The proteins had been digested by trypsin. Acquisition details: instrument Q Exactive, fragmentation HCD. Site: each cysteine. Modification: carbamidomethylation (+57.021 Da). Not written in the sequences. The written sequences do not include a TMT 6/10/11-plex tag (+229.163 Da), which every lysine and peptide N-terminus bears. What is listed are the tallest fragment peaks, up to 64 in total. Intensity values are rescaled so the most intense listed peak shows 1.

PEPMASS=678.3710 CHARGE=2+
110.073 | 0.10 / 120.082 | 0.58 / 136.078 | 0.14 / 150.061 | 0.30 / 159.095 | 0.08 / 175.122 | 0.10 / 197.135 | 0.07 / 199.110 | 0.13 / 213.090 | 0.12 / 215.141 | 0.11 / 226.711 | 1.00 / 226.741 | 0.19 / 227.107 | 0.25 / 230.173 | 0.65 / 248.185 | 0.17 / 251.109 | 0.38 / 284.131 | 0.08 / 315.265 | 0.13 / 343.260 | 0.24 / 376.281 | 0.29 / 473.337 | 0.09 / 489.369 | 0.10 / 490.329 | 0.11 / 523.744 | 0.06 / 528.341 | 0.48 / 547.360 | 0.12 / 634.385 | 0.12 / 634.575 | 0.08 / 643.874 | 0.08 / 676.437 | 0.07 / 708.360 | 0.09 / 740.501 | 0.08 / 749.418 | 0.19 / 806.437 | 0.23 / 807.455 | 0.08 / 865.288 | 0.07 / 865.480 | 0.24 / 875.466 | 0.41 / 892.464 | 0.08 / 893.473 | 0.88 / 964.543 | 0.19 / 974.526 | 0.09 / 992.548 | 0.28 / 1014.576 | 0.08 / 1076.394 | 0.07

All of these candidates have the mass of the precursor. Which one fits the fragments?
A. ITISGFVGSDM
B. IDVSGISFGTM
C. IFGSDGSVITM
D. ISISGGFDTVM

Answer: C (IFGSDGSVITM). Looking at matched b and y ions, we get 2 for A, 3 for B, 10 for C and 2 for D.

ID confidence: confident, 99%
Marked peaks: 893.473 [b7] | 230.173 [tag ion] | 120.082 [Imm-F] | 875.466 [b7-H2O] | 251.109 [y2] | 150.061 [y1] | 992.548 [b8] | 865.480 [a7] | 343.260 [b1] | 806.437 [b6] | 749.418 [b5] | 964.543 [a8] | 315.265 [a1] | 634.385 [b4] | 547.360 [b3] | 490.329 [b2] | 215.141 [int. IT] | 974.526 [b8-H2O] | 197.135 [int. IT-H2O]